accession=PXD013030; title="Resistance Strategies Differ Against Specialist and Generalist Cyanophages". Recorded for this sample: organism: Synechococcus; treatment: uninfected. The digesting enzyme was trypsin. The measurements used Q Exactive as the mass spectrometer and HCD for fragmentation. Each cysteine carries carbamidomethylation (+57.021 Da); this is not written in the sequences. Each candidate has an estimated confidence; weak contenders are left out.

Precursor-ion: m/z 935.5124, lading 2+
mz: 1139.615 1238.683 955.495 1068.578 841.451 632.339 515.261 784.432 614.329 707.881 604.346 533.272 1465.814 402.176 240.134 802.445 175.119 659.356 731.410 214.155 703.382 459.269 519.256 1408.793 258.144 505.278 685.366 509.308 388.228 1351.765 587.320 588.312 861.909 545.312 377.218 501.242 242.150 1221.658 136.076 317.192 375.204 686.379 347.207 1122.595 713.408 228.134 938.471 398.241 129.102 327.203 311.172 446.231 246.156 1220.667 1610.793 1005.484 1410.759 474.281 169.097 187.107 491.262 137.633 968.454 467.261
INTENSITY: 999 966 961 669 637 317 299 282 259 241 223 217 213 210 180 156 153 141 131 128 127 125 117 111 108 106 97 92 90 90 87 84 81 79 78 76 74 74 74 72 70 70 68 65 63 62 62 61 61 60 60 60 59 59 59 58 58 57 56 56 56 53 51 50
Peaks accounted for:
* 175.119 = y1
* 246.156 = y2
* 317.192 = y3
* 388.228 = y4
* 459.269 = y5
* 588.312 = y6
* 784.432 = y8
* 841.451 = y9
* 955.495 = y10
* 1068.578 = y11
* 1139.615 = y12
* 1238.683 = y13
* 1351.765 = y14
* 1408.793 = y15
* 1465.814 = y16
* 187.107 = b2
* 258.144 = b3
* 519.256 = b6
* 632.339 = b7
* 731.410 = b8
* 802.445 = b9
* 938.471 = y10-NH3
* 1122.595 = y12-NH3
* 1220.667 = y13-H2O
* 1221.658 = y13-NH3
* 169.097 = b2-H2O
* 240.134 = b3-H2O
* 501.242 = b6-H2O
* 614.329 = b7-H2O
* 491.262 = a6
* 604.346 = a7
* 228.134 = internal-IN
* 327.203 = internal-GGIV
* 375.204 = internal-FGGI
* 398.241 = internal-VAIN
Sequence: VSAFGGIVAINGPVEAAAAR (0.99)
Elemental formula: C83H136N24O25
Precursor mass error: -0.3 ppm
Explained intensity: 73%
Cleavages seen: 17 of 19
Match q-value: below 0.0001
Order not shown by the fragments: V1-S2, P13-V14